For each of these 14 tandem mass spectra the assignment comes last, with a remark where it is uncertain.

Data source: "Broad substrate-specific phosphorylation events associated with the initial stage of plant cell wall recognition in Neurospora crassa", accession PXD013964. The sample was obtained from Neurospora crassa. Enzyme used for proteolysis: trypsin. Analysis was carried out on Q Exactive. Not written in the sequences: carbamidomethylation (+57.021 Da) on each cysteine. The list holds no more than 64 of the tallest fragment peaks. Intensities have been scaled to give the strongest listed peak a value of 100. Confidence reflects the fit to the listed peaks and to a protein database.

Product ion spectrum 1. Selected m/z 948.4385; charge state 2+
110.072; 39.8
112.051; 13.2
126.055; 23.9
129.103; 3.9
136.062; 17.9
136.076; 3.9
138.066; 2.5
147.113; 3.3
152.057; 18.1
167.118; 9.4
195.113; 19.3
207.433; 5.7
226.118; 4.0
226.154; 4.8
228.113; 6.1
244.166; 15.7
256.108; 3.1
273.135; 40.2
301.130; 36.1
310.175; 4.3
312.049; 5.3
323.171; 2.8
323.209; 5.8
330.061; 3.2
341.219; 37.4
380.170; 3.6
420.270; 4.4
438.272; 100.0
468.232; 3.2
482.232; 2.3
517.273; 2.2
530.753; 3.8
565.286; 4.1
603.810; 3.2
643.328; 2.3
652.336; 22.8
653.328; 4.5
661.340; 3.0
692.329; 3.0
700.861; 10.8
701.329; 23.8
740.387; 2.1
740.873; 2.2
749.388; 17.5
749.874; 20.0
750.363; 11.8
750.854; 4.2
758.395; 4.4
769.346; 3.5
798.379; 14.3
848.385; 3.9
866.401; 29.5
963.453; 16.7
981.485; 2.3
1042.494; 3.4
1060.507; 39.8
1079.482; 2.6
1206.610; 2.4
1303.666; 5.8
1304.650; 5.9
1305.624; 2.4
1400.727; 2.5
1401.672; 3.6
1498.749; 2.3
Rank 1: HYPPPPQSAGSSAT[Phospho]PPPK
Assignment confidence: uncertain, 60%
Alternative assignments: HYPPPPQS[Phospho]AGSSATPPPK (outside chance, 15%); HYPPPPQSAGSS[Phospho]ATPPPK (outside chance, 15%); HYPPPPQSAGS[Phospho]SATPPPK (outside chance, 5%)
From protein: Altered inheritance of mitochondria protein 24, mitochondrial (NCU04645, Q1K6G9)
Fragment assignments (top candidate):
y1: 147.113
y2: 244.166
y3: 341.219
y4: 438.272
y11: 1079.482
y14^2: 701.329
y16^2: 798.379
b2: 301.130
y1-18: 129.103
y2-18: 226.154
y3-18: 323.209
y13-98: 1206.610
y13-98^2: 603.810
y14-98: 1303.666
y14-98^2: 652.336
y15-98: 1400.727
y15-98^2: 700.861
y16-98^2: 749.388
b3-18: 380.170
a2: 273.135
int. PP-28: 167.118
int. PP: 195.113
int. PQ: 226.118
int. PPQ: 323.171
immonium H: 110.072
immonium Y: 136.076

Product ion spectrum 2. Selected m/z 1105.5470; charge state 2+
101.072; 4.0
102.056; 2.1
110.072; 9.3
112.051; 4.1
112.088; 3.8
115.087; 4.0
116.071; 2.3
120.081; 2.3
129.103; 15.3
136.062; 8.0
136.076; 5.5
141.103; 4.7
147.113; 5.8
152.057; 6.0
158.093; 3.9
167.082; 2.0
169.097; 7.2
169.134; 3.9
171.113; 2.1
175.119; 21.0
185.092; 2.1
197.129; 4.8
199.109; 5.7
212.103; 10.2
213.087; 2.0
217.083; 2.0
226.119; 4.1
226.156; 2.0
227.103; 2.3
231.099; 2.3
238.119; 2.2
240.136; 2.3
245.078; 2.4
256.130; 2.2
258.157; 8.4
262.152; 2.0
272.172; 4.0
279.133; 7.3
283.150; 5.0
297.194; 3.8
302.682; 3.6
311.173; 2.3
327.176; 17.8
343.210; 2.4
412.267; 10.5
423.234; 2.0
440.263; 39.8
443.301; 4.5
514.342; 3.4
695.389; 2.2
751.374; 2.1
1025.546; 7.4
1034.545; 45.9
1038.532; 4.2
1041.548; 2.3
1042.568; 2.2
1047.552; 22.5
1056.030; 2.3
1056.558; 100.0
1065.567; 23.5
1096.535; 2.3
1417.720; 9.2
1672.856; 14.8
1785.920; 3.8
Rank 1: RTS[Phospho]LPSAPSPTAAGTSSVSLSR
Assignment confidence: probable, 85%
Alternative assignments: RT[Phospho]SLPSAPSPTAAGTSSVSLSR (outside chance, 5%)
Explained intensity: 49%
From protein: Universal stress protein family domain-containing protein (NCU00004, Q7RYA1)
Fragment assignments (top candidate):
y1: 175.119
y2: 262.152
y15: 1417.720
y18: 1672.856
y19: 1785.920
b2: 258.157
y1-17: 158.093
b3-98: 327.176
b4-98: 440.263
b7-98: 695.389
prec-98^2: 1056.558
prec-18^2: 1096.535
int. AP-28: 141.103
int. PS-18: 167.082
int. AP: 169.097
int. PT-28: 171.113
int. PS: 185.092
int. PT: 199.109
int. PSA-18: 238.119
int. PSA: 256.130
immonium R-17: 112.088

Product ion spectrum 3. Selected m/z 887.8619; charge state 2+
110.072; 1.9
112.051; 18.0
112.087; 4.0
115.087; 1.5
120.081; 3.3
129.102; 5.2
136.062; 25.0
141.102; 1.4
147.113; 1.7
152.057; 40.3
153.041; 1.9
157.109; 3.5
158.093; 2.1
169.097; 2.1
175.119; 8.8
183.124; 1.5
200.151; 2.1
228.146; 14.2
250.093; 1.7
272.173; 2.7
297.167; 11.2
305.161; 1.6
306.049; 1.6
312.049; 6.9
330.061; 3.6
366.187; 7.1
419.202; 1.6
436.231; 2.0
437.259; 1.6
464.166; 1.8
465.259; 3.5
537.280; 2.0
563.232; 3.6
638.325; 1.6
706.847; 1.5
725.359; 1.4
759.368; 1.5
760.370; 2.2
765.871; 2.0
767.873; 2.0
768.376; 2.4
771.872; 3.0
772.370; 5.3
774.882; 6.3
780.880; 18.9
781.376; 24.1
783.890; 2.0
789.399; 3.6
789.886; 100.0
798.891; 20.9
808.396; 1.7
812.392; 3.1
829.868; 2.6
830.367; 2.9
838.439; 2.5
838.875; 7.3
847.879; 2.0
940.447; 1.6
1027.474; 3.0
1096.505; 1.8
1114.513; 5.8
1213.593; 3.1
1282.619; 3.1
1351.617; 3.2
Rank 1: RAS[Phospho]S[Phospho]VSSQSSTTGGFR
Assignment confidence: secure, 99%
Alternative assignments: none in contention
Explained intensity: 21%
From protein: Uncharacterized protein (NCU02080, Q7SEY4)
Fragment assignments:
y1: 175.119
y4: 436.231
y5: 537.280
y6: 638.325
y7: 725.359
y8: 812.392
y9: 940.447
y10: 1027.474
y11: 1114.513
y12: 1213.593
b2: 228.146
y1-18: 157.109
y1-17: 158.093
y2-17: 305.161
y4-17: 419.202
y11-18: 1096.505
b3-98: 297.167
b4-98: 464.166
b5-98: 563.232
a2: 200.151
prec-98^2: 838.875
immonium R-17: 112.087
immonium F: 120.081

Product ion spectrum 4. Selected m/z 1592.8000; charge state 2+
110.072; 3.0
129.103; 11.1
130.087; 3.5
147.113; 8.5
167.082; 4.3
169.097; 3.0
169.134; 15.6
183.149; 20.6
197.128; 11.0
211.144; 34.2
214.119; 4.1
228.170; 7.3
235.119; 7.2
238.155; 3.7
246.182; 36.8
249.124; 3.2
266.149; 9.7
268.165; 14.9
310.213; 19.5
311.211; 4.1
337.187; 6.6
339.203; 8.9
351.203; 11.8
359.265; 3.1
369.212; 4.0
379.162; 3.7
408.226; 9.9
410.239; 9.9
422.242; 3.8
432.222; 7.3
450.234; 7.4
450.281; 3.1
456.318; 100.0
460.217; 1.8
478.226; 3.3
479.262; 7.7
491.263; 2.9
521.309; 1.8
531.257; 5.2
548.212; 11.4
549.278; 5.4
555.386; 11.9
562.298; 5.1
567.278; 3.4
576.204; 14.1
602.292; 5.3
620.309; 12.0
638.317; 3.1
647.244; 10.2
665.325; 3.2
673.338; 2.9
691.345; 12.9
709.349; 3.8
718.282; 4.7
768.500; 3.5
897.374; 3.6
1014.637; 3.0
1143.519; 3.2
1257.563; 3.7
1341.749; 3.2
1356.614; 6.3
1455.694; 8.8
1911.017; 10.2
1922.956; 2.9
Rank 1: ETS[Phospho]PVAAAPVATVPHTFSPDDFVNVVPIVK
Assignment confidence: favoured, 75%
Alternative assignments: ET[Phospho]SPVAAAPVATVPHTFSPDDFVNVVPIVK (outside chance, 15%)
From protein: Clustered mitochondria protein homolog (clu1, Q7RY84)
Fragment assignments (top candidate):
y1: 147.113
y2: 246.182
y3: 359.265
y4: 456.318
y5: 555.386
y7: 768.500
y9: 1014.637
y12: 1341.749
y17: 1911.017
y1-18: 129.103
y1-17: 130.087
y2-18: 228.170
b5-18: 576.204
b6-98: 567.278
b6-18: 647.244
b7-98: 638.317
b7-18: 718.282
b8-98: 709.349
b24-17^2: 1257.563
int. AP: 169.097
int. PV-28: 169.134
int. PI-28: 183.149
int. PV: 197.128
int. PI: 211.144
int. VN: 214.119
int. PH: 235.119
int. TF: 249.124
int. PVA: 268.165
int. VPI: 310.213
int. PVAA: 339.203
int. PVAT: 369.212
int. NVVP: 410.239
immonium H: 110.072

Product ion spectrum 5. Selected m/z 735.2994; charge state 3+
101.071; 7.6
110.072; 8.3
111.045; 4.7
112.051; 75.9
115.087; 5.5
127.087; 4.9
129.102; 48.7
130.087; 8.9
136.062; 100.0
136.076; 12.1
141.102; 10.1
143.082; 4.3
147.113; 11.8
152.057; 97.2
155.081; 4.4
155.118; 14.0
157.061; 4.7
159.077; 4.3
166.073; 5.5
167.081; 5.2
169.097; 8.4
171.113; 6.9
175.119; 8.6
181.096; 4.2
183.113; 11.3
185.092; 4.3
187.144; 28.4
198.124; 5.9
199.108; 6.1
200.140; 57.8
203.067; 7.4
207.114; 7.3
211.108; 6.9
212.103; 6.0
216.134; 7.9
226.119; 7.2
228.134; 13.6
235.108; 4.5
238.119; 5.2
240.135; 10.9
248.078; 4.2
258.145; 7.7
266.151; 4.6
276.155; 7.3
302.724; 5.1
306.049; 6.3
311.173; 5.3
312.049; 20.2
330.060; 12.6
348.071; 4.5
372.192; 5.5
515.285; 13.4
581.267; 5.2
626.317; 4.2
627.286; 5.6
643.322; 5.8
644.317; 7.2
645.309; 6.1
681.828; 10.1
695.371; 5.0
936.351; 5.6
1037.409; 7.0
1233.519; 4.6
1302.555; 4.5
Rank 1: SDDSTTNAPAAAAAS[Phospho]PT[Phospho]PAAEK
Assignment confidence: uncertain, 50%
Alternative assignments: none in contention
Fragment assignments:
y1: 147.113
y2: 276.155
y5: 515.285
y5^2: 258.145
b2: 203.067
y1-18: 129.102
y1-17: 130.087
y7-98: 695.371

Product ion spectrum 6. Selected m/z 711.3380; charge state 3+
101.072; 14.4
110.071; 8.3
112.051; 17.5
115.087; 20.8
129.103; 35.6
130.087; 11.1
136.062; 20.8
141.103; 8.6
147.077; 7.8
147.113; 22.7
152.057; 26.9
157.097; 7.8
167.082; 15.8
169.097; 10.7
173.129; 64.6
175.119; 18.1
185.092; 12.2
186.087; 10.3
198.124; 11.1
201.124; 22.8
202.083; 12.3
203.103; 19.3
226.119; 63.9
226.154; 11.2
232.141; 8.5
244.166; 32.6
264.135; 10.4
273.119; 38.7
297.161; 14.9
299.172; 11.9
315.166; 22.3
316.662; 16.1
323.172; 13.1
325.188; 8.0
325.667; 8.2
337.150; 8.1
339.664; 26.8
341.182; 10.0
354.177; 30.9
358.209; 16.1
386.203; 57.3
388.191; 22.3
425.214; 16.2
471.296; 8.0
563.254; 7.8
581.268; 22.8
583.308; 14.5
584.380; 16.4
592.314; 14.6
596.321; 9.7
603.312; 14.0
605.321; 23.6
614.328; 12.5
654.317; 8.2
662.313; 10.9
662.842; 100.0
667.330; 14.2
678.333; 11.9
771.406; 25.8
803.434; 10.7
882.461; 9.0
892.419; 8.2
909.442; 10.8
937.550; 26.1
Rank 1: ISNAIPSPQQASS[Phospho]PAGSQSPK
Assignment confidence: uncertain, 50%
Alternative assignments: ISNAIPSPQQAS[Phospho]SPAGSQSPK (outside chance, 35%); ISNAIPS[Phospho]PQQASSPAGSQSPK (outside chance, 5%)
From protein: phosphoserine phosphatase (NCU02004, Q7SFM8)
Fragment assignments (top candidate):
y1: 147.113
y2: 244.166
y6: 603.312
y8: 771.406
y18^2: 909.442
b2: 201.124
b3: 315.166
b4: 386.203
y1-18: 129.103
y1-17: 130.087
y2-18: 226.154
y3-18^2: 157.097
b3-18: 297.161
a2: 173.129
a4: 358.209
int. PAG: 226.119
int. SNA: 273.119
int. NAI: 299.172
int. PQQ: 354.177
int. PQQA: 425.214
immonium Q: 101.072

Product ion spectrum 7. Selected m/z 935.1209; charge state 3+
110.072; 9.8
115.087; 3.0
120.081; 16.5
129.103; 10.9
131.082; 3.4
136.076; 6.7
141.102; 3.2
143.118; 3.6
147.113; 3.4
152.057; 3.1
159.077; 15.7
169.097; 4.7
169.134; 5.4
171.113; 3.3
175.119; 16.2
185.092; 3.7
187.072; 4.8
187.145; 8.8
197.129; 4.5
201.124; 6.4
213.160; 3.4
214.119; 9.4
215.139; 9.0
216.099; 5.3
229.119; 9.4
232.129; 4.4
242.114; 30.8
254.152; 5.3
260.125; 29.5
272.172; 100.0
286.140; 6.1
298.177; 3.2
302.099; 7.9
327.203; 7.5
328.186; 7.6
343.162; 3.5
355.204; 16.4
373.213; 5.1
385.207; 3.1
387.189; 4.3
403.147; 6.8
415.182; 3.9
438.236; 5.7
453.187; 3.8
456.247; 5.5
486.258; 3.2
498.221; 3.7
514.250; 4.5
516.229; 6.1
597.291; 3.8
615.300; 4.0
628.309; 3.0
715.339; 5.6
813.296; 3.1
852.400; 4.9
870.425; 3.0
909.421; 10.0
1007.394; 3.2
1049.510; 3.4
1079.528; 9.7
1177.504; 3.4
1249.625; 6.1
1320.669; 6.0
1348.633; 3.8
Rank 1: TGTLTGEDLVVEGIAGLGLGHSGTDT[Phospho]PR
Assignment confidence: secure, 99%
Alternative assignments: none in contention
Explained intensity: 70%
From protein: Cation-transporting ATPase 4 (NCU04898, Q7S1D7)
Fragment assignments:
y1: 175.119
y2: 272.172
y3: 453.187
y9: 1007.394
y11: 1177.504
b2: 159.077
b3: 260.125
b4: 373.213
y6-98: 628.309
y7-98: 715.339
y8-98: 852.400
y9-98: 909.421
y11-98: 1079.528
y13-98: 1249.625
y14-98: 1320.669
b3-18: 242.114
b5-18: 456.247
b9-18: 870.425
a2: 131.082
a3: 232.129
int. GI-28: 143.118
int. GI: 171.113
int. GE: 187.072
int. TL-28: 187.145
int. TL-18: 197.129
int. DL-28: 201.124
int. LV: 213.160
int. TL: 215.139
int. DL: 229.119
int. VEG: 286.140
int. GED: 302.099
int. DLV: 328.186
int. VVEG: 385.207
int. TGED: 403.147
int. GEDL: 415.182
immonium H: 110.072

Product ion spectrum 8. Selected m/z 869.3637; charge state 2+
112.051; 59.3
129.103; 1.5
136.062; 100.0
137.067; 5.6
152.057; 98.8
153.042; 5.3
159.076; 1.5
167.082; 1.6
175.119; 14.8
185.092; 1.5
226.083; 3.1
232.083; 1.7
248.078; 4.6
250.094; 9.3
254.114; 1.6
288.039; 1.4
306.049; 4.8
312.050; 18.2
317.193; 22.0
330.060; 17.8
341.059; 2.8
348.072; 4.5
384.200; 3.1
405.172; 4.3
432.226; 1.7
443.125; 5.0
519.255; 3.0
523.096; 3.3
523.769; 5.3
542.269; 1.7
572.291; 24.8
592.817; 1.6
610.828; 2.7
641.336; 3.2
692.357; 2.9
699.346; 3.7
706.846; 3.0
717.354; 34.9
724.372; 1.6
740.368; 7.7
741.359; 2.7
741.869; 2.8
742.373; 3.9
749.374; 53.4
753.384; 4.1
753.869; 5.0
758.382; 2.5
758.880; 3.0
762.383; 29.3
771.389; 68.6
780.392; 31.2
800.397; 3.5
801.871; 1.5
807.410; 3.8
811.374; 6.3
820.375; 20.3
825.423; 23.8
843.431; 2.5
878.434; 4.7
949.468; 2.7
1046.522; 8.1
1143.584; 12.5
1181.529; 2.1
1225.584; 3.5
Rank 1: SAS[Phospho]RASVTT[Phospho]PTSDAAR
Assignment confidence: outside chance, 35%
Alternative assignments: S[Phospho]ASRASVTT[Phospho]PTSDAAR (outside chance, 25%); SASRAS[Phospho]VTT[Phospho]PTSDAAR (outside chance, 15%)
Fragment assignments (top candidate):
y1: 175.119
y3: 317.193
y4: 432.226
y5: 519.255
y7: 717.354
b2: 159.076
y7-18: 699.346
y8-98: 800.397
b4-98: 384.200
b6-98: 542.269
b7-98: 641.336
b8-98: 742.373
prec-98^2: 820.375

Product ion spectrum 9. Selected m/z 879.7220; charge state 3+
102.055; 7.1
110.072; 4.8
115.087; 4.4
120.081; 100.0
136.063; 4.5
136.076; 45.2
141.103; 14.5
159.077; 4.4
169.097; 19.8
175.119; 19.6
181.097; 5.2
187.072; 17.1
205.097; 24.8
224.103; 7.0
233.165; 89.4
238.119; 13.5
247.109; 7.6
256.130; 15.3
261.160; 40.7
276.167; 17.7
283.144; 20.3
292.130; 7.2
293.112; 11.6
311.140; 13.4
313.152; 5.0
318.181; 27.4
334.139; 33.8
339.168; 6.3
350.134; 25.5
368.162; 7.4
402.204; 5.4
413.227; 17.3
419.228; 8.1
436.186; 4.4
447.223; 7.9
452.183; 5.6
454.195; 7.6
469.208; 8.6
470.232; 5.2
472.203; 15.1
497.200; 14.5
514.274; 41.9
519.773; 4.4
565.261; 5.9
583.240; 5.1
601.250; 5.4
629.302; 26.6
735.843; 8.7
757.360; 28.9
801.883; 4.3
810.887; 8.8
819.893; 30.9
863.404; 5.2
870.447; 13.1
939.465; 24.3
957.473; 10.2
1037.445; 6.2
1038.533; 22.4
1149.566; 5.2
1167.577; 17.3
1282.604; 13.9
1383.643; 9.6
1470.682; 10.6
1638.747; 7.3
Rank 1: IFGEYFGSPASTDEVS[Phospho]LQDTHTR
Assignment confidence: secure, 99%
Alternative assignments: none in contention
Explained intensity: 89%
From protein: P-type Na(+) transporter (ena-1, Q1K506)
Fragment assignments:
y1: 175.119
y2: 276.167
y3: 413.227
y4: 514.274
y5: 629.302
y7: 870.447
y8: 1037.445
b2: 261.160
b3: 318.181
b4: 447.223
b6: 757.360
y8-98: 939.465
y8-98^2: 470.232
y9-98: 1038.533
y9-98^2: 519.773
y10-98: 1167.577
y11-98: 1282.604
y12-98: 1383.643
y13-98: 1470.682
y13-98^2: 735.843
y15-98^2: 819.893
y16-98^2: 863.404
a2: 233.165
a4: 419.228
int. PA-28: 141.103
int. AS: 159.077
int. PA: 169.097
int. GE: 187.072
int. FG: 205.097
int. SPA-18: 238.119
int. SPA: 256.130
int. YF-28: 283.144
int. FGS: 292.130
int. EY: 293.112
int. YF: 311.140
int. GSPA: 313.152
int. FGE: 334.139
int. GEY: 350.134
int. YFG: 368.162
int. PASTD: 472.203
int. FGEY: 497.200
int. PASTDE: 601.250
immonium E: 102.055
immonium H: 110.072
immonium F: 120.081
immonium Y: 136.076

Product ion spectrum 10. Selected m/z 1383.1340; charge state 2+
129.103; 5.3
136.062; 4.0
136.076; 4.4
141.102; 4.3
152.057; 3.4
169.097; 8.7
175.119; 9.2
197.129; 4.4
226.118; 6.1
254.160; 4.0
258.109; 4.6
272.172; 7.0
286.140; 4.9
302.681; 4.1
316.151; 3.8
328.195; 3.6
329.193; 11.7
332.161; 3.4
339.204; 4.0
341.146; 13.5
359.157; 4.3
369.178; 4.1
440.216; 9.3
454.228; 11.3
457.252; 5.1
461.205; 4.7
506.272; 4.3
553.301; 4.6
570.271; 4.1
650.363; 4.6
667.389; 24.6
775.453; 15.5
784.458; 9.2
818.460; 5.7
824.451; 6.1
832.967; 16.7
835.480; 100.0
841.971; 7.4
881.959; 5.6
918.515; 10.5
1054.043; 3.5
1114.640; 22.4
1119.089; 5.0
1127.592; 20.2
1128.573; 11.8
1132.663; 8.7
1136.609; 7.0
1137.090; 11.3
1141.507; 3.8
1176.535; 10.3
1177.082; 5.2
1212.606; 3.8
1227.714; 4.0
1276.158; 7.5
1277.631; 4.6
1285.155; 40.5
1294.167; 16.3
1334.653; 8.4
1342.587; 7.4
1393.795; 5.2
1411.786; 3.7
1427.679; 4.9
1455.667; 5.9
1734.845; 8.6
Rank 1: VTDFPTEDDRPS[Phospho]LPVT[Phospho]PAPIQGPR
Assignment confidence: uncertain, 55%
Alternative assignments: VTDFPT[Phospho]EDDRPSLPVT[Phospho]PAPIQGPR (outside chance, 25%); VT[Phospho]DFPTEDDRPSLPVT[Phospho]PAPIQGPR (outside chance, 20%)
From protein: Glycogenin (gnn, V5ILS6)
Fragment assignments (top candidate):
y1: 175.119
y2: 272.172
y3: 329.193
y4: 457.252
y6: 667.389
y8: 835.480
y11: 1212.606
b3: 316.151
y2-18: 254.160
y6-17: 650.363
y8-17: 818.460
y9-98: 918.515
y11-98: 1114.640
y12-98: 1227.714
y16-98^2: 881.959
b12-98: 1342.587
b13-98: 1455.667
int. PA-28: 141.102
int. PA: 169.097
int. PV: 197.129
int. PIQ: 339.204
int. TDFP: 461.205

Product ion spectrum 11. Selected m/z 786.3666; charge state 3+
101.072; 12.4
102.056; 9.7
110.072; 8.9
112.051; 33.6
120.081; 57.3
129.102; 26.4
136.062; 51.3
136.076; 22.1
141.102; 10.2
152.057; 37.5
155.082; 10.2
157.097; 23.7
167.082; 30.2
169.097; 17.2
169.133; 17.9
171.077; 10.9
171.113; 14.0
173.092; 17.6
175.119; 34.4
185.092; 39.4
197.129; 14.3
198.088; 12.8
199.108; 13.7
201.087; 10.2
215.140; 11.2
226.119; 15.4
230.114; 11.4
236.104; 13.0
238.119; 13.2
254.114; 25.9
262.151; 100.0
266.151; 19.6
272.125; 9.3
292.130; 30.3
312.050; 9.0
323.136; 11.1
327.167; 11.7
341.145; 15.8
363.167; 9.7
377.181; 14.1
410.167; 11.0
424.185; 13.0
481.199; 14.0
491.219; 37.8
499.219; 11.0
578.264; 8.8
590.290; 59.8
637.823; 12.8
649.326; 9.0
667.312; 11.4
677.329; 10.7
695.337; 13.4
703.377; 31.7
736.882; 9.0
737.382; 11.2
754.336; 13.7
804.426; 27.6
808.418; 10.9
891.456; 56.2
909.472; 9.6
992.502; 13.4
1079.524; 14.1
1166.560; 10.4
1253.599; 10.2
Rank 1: EATQS[Phospho]PVLTPSSSTSTLVNDSR
Assignment confidence: favoured, 80%
Alternative assignments: EAT[Phospho]QSPVLTPSSSTSTLVNDSR (outside chance, 15%); EATQSPVLT[Phospho]PSSSTSTLVNDSR (outside chance, 5%)
From protein: Serine/threonine-protein phosphatase 2A 56 kDa regulatory subunit (NCU03786, Q7S7P2)
Fragment assignments (top candidate):
y1: 175.119
y2: 262.151
y3: 377.181
y4: 491.219
y5: 590.290
y6: 703.377
y7: 804.426
y8: 891.456
y9: 992.502
y10: 1079.524
y11: 1166.560
y12: 1253.599
b2: 201.087
y13-17^2: 667.312
b5-98: 499.219
b7-98: 695.337
b8-98: 808.418
b9-98: 909.472
a1: 102.056
a2: 173.092
int. PSS-18: 254.114
int. PSS: 272.125
immonium Q: 101.072

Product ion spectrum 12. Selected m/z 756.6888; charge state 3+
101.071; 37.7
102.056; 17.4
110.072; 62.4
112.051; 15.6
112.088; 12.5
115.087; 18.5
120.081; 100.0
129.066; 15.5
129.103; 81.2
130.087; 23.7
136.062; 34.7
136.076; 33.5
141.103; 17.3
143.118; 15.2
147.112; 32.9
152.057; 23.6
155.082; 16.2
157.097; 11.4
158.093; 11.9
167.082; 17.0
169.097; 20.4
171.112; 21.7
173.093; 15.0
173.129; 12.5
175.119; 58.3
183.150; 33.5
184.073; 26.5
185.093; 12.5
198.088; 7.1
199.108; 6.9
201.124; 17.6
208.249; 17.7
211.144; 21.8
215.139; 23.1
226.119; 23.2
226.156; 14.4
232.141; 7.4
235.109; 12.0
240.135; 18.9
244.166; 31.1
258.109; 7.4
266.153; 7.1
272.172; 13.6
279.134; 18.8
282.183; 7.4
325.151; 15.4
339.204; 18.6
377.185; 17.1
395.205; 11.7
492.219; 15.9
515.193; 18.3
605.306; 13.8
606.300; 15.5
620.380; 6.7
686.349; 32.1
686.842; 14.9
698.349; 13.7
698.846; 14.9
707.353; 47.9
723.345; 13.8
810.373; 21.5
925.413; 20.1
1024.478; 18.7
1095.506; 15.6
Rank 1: EPS[Phospho]VAGTPLQIAVDSAQEYGR
Assignment confidence: uncertain, 45%
Alternative assignments: EPSVAGT[Phospho]PLQIAVDSAQEYGR (uncertain, 40%)
From protein: Phosphatidylserine decarboxylase proenzyme 2 (PSD2, Q1K8E2)
Fragment assignments (top candidate):
y1: 175.119
y2: 232.141
y3: 395.205
y6: 723.345
y7: 810.373
y8: 925.413
y9: 1024.478
y10: 1095.506
y1-17: 158.093
a1: 102.056
a2: 199.108
immonium Q: 101.071
immonium R-17: 112.088
immonium Y: 136.076

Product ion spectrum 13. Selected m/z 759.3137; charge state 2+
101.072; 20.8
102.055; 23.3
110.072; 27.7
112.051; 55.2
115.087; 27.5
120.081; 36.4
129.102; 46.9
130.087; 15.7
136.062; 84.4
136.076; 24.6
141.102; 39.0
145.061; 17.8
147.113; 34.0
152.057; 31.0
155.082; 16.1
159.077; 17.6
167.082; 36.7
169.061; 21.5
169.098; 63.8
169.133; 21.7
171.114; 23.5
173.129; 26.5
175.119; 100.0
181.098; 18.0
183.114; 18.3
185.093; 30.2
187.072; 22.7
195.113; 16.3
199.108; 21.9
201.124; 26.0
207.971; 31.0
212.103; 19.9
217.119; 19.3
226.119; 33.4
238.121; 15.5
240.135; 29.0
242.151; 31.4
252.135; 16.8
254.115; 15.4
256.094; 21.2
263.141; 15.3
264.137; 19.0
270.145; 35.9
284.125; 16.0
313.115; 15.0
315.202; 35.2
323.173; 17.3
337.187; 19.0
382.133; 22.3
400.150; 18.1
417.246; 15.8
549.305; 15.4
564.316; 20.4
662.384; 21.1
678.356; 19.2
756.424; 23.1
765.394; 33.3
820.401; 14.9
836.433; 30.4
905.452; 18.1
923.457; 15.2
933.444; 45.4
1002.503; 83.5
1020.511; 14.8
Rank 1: EGSGS[Phospho]PSASNFLER
Assignment confidence: probable, 85%
Alternative assignments: EGS[Phospho]GSPSASNFLER (outside chance, 10%)
Explained intensity: 30%
From protein: Clathrin light chain (NCU04115, Q1K7N3)
Fragment assignments (top candidate):
y1: 175.119
y3: 417.246
y4: 564.316
y5: 678.356
y6: 765.394
y7: 836.433
y8: 923.457
y9: 1020.511
b2: 187.072
y8-18: 905.452
y9-18: 1002.503
b2-18: 169.061
b3-18: 256.094
b4-18: 313.115
b5-98: 400.150
a1: 102.055
a2: 159.077
immonium F: 120.081

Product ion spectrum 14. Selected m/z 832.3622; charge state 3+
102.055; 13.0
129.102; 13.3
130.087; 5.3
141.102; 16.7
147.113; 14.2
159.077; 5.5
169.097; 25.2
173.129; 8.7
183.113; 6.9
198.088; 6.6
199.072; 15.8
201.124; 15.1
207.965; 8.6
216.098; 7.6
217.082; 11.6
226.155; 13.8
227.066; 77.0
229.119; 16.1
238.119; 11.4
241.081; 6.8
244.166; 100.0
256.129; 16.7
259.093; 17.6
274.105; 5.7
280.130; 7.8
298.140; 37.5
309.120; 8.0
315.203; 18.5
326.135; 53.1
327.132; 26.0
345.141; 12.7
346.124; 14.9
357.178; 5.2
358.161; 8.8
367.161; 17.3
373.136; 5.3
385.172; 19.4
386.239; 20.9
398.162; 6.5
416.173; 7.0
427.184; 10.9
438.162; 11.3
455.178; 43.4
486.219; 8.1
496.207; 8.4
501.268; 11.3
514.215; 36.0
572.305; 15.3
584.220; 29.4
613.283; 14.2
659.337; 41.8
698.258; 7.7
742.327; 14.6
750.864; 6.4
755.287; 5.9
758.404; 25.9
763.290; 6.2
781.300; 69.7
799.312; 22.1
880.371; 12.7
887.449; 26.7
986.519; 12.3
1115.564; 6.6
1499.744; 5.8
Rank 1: [Acetyl]-S[Phospho]DVEENTVPASEEVEVSADAAPK
Assignment confidence: secure, 99%
Alternative assignments: none in contention
Explained intensity: 78%
From protein: 40S ribosomal protein S12 (NCU06432, Q7RV74)
Fragment assignments:
y1: 147.113
y2: 244.166
y3: 315.203
y4: 386.239
y5: 501.268
y6: 572.305
y7: 659.337
y8: 758.404
y9: 887.449
y10: 986.519
y11: 1115.564
y1-18: 129.102
y1-17: 130.087
y2-18: 226.155
b2-98: 227.066
b3-98: 326.135
b4-98: 455.178
b5-98: 584.220
b6-98: 698.258
b7-98: 799.312
int. PA-28: 141.102
int. AS: 159.077
int. PA: 169.097
int. TV-28: 173.129
int. TV-18: 183.113
int. NT-18: 198.088
int. SE-18: 199.072
int. TV: 201.124
int. NT: 216.098
int. SE: 217.082
int. VE: 229.119
int. PAS-18: 238.119
int. EE-18: 241.081
int. PAS: 256.129
int. EE: 259.093
int. SAD: 274.105
int. ENT-18: 327.132
int. ENT: 345.141
int. SEE: 346.124
int. VEE: 358.161
int. EEN: 373.136
int. PASE: 385.172
int. PASEE: 514.215
int. PASEEV: 613.283
immonium E: 102.055